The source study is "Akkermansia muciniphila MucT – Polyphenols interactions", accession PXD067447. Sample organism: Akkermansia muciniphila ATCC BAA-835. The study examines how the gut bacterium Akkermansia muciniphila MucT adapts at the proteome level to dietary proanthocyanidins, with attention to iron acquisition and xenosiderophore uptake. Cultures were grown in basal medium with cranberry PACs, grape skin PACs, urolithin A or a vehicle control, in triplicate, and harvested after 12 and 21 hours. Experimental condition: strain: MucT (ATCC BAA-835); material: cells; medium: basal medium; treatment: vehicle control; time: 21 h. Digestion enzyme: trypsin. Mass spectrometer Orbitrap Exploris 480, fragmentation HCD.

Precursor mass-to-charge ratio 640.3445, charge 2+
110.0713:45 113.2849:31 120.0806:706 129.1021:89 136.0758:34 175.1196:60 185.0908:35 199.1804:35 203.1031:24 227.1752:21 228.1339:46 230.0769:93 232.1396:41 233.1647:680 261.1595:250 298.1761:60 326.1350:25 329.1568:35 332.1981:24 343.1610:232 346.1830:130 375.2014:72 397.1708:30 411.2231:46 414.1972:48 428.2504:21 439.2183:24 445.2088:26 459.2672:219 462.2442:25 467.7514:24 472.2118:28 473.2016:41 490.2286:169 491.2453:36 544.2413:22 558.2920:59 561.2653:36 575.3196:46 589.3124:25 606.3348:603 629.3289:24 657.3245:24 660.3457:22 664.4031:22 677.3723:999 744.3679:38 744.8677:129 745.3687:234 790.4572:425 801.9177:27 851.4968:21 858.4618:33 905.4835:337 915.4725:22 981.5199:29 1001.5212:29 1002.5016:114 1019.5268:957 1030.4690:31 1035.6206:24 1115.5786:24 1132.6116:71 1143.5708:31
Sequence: FLNDLAFINGR - 99%
PTMs: none
Formula: C59H90N16O16
Theoretical neutral mass: 1278.6721 Da
Share of listed intensity explained: 82%
Bonds covered: 10 of 10
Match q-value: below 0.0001
Protein: Putative ATP/GTP-binding protein (Amuc_0066, B2ULC2)
Residues: 138-148
Taxon: Akkermansia muciniphila
Fragment annotation: y1+ 175.1196, y2+ 232.1396, y3+ 346.1830, y4+ 459.2672, y5+ 606.3348, y6+ 677.3723, y7+ 790.4572, y8+ 905.4835, y9+ 1019.5268, y10+ 1132.6116, b2+ 261.1595, b3+ 375.2014, b4+ 490.2286, y3-NH3+ 329.1568, y5-NH3+ 589.3124, y6-NH3+ 660.3457, y9-H2O+ 1001.5212, y9-NH3+ 1002.5016, y10-NH3+ 1115.5786, y10-NH3++ 558.2920, b4-NH3+ 473.2016, b6-NH3+ 657.3245, a2+ 233.1647, internal-LN 228.1339, internal-ND 230.0769, internal-LAF 332.1981, internal-LND 343.1610, internal-NDLA 414.1972, F immonium 120.0806